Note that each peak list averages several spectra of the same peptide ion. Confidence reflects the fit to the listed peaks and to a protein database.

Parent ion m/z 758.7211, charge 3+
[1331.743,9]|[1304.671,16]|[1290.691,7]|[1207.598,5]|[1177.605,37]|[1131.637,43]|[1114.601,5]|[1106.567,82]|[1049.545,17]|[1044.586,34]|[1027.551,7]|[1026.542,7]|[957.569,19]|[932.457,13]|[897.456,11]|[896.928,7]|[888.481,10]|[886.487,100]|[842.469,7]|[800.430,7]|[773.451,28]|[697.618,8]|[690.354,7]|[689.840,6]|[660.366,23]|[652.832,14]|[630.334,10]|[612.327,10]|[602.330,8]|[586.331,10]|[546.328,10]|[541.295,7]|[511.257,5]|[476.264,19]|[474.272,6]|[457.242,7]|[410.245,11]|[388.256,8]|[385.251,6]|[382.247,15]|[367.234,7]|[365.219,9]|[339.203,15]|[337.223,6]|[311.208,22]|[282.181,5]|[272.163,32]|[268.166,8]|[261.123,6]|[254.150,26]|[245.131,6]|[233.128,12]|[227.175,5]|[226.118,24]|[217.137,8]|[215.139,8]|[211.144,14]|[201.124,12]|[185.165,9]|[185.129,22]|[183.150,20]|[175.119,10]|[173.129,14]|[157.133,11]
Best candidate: TPLVAWIDFGYC(cam)HKPNVTR
Confidence: 90%
Calculated monoisotopic mass: 2273.1415 Da | Intensity explained: 5% | Bond coverage: 5 of 18 | Protein match: Protein HtrL (htrL, P25666) | Protein positions: 139-157 | Protein's organism: Escherichia coli | Residues whose order the peaks leave open: T1-V4, W6-D8, F9-K14, P15-T18
Peak annotations:
175.119 → y1
586.331 → y5
689.840 → y11^2
896.928 → y14^2
932.457 → y15^2

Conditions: The sample originates from Escherichia coli. These are HCD spectra.